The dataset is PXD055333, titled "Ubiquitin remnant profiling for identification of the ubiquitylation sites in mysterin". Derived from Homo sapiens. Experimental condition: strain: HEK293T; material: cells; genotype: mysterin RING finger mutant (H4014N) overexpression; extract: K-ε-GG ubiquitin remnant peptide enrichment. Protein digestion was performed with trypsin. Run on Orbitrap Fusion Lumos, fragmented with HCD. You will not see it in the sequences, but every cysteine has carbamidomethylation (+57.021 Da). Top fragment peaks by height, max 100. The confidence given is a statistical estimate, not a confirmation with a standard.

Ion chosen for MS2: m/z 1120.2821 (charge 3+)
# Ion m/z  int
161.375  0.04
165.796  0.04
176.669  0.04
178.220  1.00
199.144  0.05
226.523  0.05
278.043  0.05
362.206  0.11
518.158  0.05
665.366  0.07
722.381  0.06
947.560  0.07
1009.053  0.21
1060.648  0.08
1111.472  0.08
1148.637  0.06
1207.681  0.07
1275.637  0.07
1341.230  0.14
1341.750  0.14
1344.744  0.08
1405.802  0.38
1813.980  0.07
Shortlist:
1) VVYIFGPPVK[+114.0429]EPPTDVTPTFLTTGVLSTLR, probability 0.60
What each peak is: 199.144 -> b2 | 362.206 -> b3 | 665.366 -> internal-PPVK[+114.0429]E | 947.560 -> y9 | 1060.648 -> y10 | 1207.681 -> y11 | 1405.802 -> y13